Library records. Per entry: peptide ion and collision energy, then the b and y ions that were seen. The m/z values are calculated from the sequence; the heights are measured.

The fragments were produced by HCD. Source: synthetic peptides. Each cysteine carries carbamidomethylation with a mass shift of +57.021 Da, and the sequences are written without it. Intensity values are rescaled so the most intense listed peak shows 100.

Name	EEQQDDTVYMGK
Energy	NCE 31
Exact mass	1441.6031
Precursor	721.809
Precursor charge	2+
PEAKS
1. 147.113 (84) (y1)
2. 204.134 (100) (y2)
3. 259.092 (18) (b2)
4. 335.175 (58) (y3)
5. 407.194 (3) (y7++)
6. 498.238 (89) (y4)
7. 597.307 (14) (y5)
8. 630.237 (1) (b5)
9. 657.288 (8) (y11++)
10. 698.354 (17) (y6)
11. 813.381 (19) (y7)
12. 928.408 (34) (y8)
13. 945.380 (2) (b8)
14. 1056.467 (8) (y9)
15. 1184.525 (5) (y10)
//

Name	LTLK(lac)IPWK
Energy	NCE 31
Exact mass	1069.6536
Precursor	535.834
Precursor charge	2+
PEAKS
1. 147.113 (22) (y1)
2. 215.139 (37) (b2)
3. 333.192 (10) (y2)
4. 372.226 (2) (y5++)
5. 428.768 (12) (y6++)
6. 430.245 (100) (y3)
7. 479.292 (2) (y7++)
8. 528.339 (7) (b4)
9. 543.329 (22) (y4)
10. 738.476 (1) (b6)
11. 743.445 (34) (y5)
12. 856.529 (48) (y6)
13. 957.577 (22) (y7)
//

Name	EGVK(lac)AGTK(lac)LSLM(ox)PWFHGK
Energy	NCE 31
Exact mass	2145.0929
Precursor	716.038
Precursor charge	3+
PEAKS
1. 147.113 (100) (y1)
2. 187.071 (77) (b2)
3. 204.134 (50) (y2)
4. 386.200 (9) (y6++)
5. 459.718 (4) (y7++)
6. 488.262 (10) (y4)
7. 557.293 (12) (b5)
8. 558.301 (6) (b10++)
9. 559.776 (2) (y9++)
10. 614.314 (4) (b6)
11. 616.318 (9) (y10++)
12. 674.341 (12) (y5)
13. 771.394 (59) (y6)
14. 829.927 (6) (b14++)
15. 830.929 (6) (y14++)
16. 915.478 (21) (b8)
17. 918.429 (17) (y7)
18. 930.987 (1) (y15++)
19. 1000.501 (1) (b17++)
20. 1031.513 (10) (y8)
21. 1115.594 (2) (b10)
22. 1118.545 (23) (y9)
23. 1231.629 (8) (y10)
//

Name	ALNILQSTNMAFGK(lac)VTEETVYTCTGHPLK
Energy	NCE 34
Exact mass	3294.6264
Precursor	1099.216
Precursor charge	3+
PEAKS
1. 147.113 (33) (y1)
2. 185.128 (41) (b2)
3. 299.171 (100) (b3)
4. 357.250 (18) (y3)
5. 412.255 (30) (b4)
//

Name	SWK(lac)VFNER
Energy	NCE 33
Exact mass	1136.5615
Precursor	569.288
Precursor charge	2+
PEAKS
1. 175.119 (14) (y1)
2. 274.119 (18) (b2)
3. 283.140 (1) (y4++)
4. 304.162 (3) (y2)
5. 418.204 (9) (y3)
6. 432.732 (5) (y6++)
7. 474.235 (21) (b3)
8. 525.772 (1) (y7++)
9. 565.273 (49) (y4)
10. 573.303 (1) (b4)
11. 664.341 (80) (y5)
12. 864.457 (100) (y6)
//